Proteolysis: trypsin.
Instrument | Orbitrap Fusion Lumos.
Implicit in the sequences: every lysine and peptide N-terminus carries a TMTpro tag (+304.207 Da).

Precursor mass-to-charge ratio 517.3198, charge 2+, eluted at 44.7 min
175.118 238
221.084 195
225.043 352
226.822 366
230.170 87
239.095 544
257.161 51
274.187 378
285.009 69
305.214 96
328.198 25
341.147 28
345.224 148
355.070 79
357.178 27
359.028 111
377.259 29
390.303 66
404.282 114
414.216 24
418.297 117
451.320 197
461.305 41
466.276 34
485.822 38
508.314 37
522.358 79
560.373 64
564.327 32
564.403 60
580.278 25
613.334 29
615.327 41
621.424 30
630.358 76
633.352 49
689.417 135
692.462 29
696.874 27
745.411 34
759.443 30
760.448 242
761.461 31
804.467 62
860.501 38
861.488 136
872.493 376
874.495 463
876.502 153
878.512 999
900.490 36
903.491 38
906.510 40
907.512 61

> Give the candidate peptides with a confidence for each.
* VGVEAVR - 98%

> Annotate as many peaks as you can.
274.19 y2+, 760.45 b5+, 175.12 y1+, 345.22 y3+, 689.42 b4+, 404.28 b1+, 305.21 cleaved tag, 630.36 y6+, 560.37 b3+, 257.16 y2-NH3+, 461.31 b2+, 508.31 prec-H2O++, 613.33 y6-NH3+, 357.18 internal GVEA, 328.20 y3-NH3+